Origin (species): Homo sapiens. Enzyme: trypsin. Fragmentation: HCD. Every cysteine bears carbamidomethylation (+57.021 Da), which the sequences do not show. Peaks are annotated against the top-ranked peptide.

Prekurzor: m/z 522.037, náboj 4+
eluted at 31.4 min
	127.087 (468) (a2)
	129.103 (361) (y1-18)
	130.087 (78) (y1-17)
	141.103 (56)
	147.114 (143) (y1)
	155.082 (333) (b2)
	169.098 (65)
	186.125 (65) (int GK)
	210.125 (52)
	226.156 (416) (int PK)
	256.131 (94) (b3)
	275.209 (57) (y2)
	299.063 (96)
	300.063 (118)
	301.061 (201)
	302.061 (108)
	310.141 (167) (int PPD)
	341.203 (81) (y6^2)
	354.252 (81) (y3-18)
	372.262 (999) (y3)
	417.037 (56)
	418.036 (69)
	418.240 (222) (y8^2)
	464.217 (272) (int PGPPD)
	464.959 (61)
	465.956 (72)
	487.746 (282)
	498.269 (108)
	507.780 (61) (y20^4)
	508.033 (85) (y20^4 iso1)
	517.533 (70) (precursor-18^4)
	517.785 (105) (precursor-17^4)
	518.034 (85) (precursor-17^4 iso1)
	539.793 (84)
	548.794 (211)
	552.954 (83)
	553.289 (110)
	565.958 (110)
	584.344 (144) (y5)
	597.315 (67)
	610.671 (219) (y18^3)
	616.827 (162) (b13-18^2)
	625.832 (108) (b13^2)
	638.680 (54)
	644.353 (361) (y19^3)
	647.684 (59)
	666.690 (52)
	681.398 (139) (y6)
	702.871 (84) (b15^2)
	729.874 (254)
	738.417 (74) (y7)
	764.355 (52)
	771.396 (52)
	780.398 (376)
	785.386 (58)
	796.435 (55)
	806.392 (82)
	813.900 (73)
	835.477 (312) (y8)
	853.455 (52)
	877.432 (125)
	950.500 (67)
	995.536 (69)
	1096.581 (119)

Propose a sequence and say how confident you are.
GPTGERPLAAGKDPGPPDPKK
Match probability: 0.99
Other candidates: -